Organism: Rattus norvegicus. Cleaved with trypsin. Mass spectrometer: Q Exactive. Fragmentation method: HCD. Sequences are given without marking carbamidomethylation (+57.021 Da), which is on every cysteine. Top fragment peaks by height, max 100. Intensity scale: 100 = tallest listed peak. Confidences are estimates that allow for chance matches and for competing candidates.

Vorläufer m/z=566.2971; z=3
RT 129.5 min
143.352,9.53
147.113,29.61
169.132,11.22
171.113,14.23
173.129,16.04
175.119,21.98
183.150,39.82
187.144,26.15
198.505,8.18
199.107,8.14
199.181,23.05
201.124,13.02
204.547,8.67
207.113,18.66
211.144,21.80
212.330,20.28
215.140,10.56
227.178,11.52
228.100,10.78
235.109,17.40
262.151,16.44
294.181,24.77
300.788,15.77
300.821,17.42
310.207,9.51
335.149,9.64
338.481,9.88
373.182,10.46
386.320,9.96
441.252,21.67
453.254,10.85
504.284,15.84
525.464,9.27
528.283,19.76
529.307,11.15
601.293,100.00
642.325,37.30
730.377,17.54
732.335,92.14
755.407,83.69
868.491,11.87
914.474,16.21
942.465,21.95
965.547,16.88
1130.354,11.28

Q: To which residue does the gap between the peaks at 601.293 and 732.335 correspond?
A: Spacing 131.042 -> methionine (M), residue mass 131.040.

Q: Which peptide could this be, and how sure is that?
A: SIREDMPIINSFFK (0.99)

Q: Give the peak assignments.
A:
* 147.113 = y1
* 173.129 = a2
* 183.150 = int. PI-CO
* 199.181 = int. II-CO
* 201.124 = b2
* 207.113 = int. SF-CO
* 211.144 = int. PI
* 227.178 = int. II
* 235.109 = int. SF
* 294.181 = y2
* 441.252 = y3
* 528.283 = y4
* 601.293 = b5
* 642.325 = y5
* 732.335 = b6
* 755.407 = y6
* 868.491 = y7
* 914.474 = a8
* 942.465 = b8
* 965.547 = y8

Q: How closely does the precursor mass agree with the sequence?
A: The m/z calculates to 566.2958, so the error is +2.4 ppm.

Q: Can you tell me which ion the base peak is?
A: m/z: 601.293 | Ion: b5 | Description: the first 5 residues (SIRED), charge 1+

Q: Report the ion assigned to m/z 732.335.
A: At m/z 732.335: b6, corresponding to the first 6 residues (SIREDM), charge 1+.